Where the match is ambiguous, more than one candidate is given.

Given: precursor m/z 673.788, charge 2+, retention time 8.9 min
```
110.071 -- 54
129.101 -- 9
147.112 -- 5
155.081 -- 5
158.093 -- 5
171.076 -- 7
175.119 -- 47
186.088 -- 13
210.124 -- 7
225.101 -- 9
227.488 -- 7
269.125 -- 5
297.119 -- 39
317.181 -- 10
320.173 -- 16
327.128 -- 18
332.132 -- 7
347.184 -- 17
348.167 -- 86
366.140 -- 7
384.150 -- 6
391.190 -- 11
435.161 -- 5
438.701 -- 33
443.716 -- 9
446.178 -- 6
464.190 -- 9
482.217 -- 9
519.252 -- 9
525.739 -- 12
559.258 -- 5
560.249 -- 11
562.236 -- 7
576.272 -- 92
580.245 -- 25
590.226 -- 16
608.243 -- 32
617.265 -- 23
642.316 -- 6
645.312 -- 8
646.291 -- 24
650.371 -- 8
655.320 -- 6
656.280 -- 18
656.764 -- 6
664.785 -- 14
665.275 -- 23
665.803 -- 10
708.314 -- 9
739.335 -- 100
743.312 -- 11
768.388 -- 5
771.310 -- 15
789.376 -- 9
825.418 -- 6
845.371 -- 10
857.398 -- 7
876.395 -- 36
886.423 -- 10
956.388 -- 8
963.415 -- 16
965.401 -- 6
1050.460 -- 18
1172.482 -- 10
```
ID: (-17.03)-QGQSSHYGQTDR (prob. 0.99)
Modifications: cyclisation to pyroglutamate on the N-terminus
Chemical formula: C54H79N19O22
Theoretical neutral mass: 1345.5647 Da
Intensity explained: 59%
Cleavages seen: 8 of 11
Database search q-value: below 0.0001
Observed mass: 1345.561 Da
Peaks accounted for: 110.071 = imm. H | 158.093 = y1-NH3 | 175.119 = y1 | 186.088 = int(GQ) | 269.125 = a3 | 297.119 = b3 | 366.140 = b4-H2O | 384.150 = b4 | 391.190 = y3 | 438.701 = y7^2+ | 482.217 = y8^2+ | 519.252 = y4 | 525.739 = y9^2+ | 576.272 = y5 | 580.245 = a6 | 590.226 = b6-H2O | 608.243 = b6 | 664.785 = precursor-H2O^2+ | 665.275 = precursor-NH3^2+ | 739.335 = y6 | 743.312 = a7 | 771.310 = b7 | 876.395 = y7 | 956.388 = b9 | 1050.460 = y9

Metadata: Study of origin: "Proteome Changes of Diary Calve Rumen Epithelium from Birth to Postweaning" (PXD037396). Sample species: Bos taurus. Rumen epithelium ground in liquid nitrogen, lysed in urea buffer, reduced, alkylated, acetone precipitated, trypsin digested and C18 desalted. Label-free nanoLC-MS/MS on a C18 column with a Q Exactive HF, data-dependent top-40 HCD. Conditions of this sample: strain: Holstein; material: rumen epithelium. Protease: trypsin. MS instrument: Q Exactive HF | fragmentation: HCD.